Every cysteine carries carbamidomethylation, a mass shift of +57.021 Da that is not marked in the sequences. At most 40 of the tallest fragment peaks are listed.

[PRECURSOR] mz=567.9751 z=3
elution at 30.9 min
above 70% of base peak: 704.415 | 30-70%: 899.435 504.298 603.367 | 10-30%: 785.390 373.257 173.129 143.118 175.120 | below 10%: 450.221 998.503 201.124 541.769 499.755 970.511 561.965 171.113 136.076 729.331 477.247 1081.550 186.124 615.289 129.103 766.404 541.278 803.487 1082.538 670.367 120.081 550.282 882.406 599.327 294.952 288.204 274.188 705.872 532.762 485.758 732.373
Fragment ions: 175.120 y_1; 274.188 y_2; 373.257 y_3; 504.298 y_4; 603.367 y_5; 704.415 y_6; 803.487 y_7; 766.404 y_14²⁺; 171.113 b_2; 599.327 b_6; 670.367 b_7; 785.390 b_8; 899.435 b_9; 450.221 b_9²⁺; 998.503 b_10; 499.755 b_10²⁺; 550.282 b_11²⁺; 882.406 b_9-NH3; 1081.550 b_11-H2O; 541.278 b_11-H2O²⁺; 541.769 b_11-NH3²⁺; 143.118 a_2; 970.511 a_10; 173.129 int. VT-CO; 201.124 int. VT
Peptide call: AVQRGSADNVTVMVVR
P(correct): 0.99
Monoisotopic mass: 1700.8992 Da; Mass error: +2.5 ppm; Explained intensity: 85%; Cleavages seen: 11 of 15; Protein: Integrin-linked kinase-associated serine/threonine phosphatase 2C (ILKAP, Q9H0C8); Location: 374-389; Species: Homo sapiens; Precursor neutral mass: 1700.903 Da; Order taken from the database: A1-V2, Q3-S6

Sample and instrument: The sample originates from Homo sapiens. Proteins were cut into peptides with trypsin. Spectra were acquired by HCD fragmentation.